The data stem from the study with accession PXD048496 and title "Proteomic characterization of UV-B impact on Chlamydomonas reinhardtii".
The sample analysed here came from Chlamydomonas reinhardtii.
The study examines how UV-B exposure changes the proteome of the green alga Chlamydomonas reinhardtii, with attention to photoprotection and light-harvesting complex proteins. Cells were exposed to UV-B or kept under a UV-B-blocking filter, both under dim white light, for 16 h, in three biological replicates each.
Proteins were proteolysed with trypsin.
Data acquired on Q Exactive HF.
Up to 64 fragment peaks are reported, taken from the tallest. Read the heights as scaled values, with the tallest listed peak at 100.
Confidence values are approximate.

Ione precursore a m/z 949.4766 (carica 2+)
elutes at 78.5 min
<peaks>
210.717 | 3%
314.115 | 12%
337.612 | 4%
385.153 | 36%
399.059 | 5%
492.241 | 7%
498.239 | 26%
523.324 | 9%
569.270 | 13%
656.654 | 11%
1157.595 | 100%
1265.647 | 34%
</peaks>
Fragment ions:
y6	492.241
y15	1157.595
b3 +C[Pyro-carbamidomethyl]VA	314.115
b4 +A	385.153
b5 +L	498.239
b6 +A	569.270
Peptide: C[Pyro-carbamidomethyl]VAALATAPAAAAAAAAGSGGSK (confidence 40%); alternatively something unlisted (confidence 60%)
Measured neutral mass: 1896.939 Da